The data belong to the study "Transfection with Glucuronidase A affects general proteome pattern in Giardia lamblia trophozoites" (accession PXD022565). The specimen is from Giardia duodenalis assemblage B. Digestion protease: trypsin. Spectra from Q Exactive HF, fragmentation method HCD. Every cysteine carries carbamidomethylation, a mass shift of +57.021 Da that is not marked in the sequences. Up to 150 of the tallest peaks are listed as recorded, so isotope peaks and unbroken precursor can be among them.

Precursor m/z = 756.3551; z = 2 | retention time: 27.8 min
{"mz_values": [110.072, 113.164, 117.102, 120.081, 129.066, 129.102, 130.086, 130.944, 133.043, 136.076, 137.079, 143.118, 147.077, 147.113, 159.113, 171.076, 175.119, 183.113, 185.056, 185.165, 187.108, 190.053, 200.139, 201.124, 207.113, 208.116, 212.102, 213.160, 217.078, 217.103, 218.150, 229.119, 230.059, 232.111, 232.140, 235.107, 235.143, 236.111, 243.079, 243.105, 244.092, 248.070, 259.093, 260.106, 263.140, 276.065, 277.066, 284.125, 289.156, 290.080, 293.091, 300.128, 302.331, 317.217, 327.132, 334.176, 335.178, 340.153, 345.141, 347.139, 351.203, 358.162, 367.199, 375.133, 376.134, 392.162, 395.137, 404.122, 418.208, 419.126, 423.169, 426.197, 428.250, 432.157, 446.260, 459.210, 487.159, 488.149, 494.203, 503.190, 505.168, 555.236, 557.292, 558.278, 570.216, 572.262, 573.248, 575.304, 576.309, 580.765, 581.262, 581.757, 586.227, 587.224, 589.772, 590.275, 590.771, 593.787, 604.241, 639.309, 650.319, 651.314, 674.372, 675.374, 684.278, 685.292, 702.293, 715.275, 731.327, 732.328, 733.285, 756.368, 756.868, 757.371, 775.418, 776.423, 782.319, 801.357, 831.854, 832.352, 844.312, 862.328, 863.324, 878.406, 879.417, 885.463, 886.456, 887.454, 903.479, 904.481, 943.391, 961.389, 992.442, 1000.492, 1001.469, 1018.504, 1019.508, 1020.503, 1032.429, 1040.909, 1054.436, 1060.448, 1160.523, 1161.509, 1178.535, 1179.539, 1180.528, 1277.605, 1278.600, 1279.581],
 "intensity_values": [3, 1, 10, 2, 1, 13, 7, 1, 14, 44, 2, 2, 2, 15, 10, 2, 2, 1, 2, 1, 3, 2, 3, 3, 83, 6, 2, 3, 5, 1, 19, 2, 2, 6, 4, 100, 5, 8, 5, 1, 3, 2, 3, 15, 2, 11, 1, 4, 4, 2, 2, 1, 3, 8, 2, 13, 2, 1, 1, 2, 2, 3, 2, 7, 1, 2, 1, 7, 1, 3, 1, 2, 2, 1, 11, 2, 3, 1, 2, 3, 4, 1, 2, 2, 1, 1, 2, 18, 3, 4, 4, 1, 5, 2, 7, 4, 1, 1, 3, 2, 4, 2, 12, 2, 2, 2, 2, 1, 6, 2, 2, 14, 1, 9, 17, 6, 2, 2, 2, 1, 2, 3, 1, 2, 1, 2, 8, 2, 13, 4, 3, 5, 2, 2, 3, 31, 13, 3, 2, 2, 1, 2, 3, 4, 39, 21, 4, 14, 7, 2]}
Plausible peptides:
1) AYVCDQTVEEVAK 0.99
Theoretical neutral mass: 1510.6974 Da
Matched intensity: 76%
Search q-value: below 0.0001
Observed mass: 1510.696 Da
Order not shown by the fragments: A1-Y2
Peak assignments: {"129.102": "y(1)-H2O", "130.086": "y(1)-NH3", "133.043": "imm(C(cam))", "136.076": "imm(Y)", "137.079": "imm(Y)+i", "147.113": "y(1)", "200.139": "y(2)-H2O", "201.124": "y(2)-NH3", "207.113": "a(2)", "208.116": "a(2)+i", "218.150": "y(2)", "229.119": "int VE", "232.111": "int VC-CO", "235.107": "b(2)", "235.143": "int YV-CO", "236.111": "b(2)+i", "244.092": "int DQ", "248.070": "int CD-CO", "259.093": "int EE", "260.106": "int VC", "263.140": "int YV", "276.065": "int CD", "277.066": "int CD+i", "317.217": "y(3)", "327.132": "int DQT-H2O", "334.176": "b(3)", "335.178": "b(3)+i", "340.153": "int VEE-H2O", "345.141": "int DQT", "358.162": "int VEE", "375.133": "int VCD", "376.134": "int VCD+i", "404.122": "int CDQ", "423.169": "int YVC", "428.250": "y(4)-H2O", "446.260": "y(4)", "459.210": "int TVEE", "494.203": "b(4)", "503.190": "int VCDQ", "505.168": "int CDQT", "557.292": "y(5)-H2O", "558.278": "y(5)-NH3", "575.304": "y(5)", "576.309": "y(5)+i", "580.765": "y(10)-H2O²⁺", "581.262": "y(10)-NH3²⁺", "589.772": "y(10)²⁺", "590.275": "y(10)²⁺+i", "639.309": "y(11)²⁺", "674.372": "y(6)", "675.374": "y(6)+i", "775.418": "y(7)", "776.423": "y(7)+i", "885.463": "y(8)-H2O", "886.456": "y(8)-NH3", "887.454": "y(8)-NH3+i", "903.479": "y(8)", "904.481": "y(8)+i", "1000.492": "y(9)-H2O", "1001.469": "y(9)-NH3", "1018.504": "y(9)", "1019.508": "y(9)+i", "1020.503": "y(9)+2i", "1160.523": "y(10)-H2O", "1161.509": "y(10)-NH3", "1178.535": "y(10)", "1179.539": "y(10)+i", "1277.605": "y(11)", "1278.600": "y(11)+i"}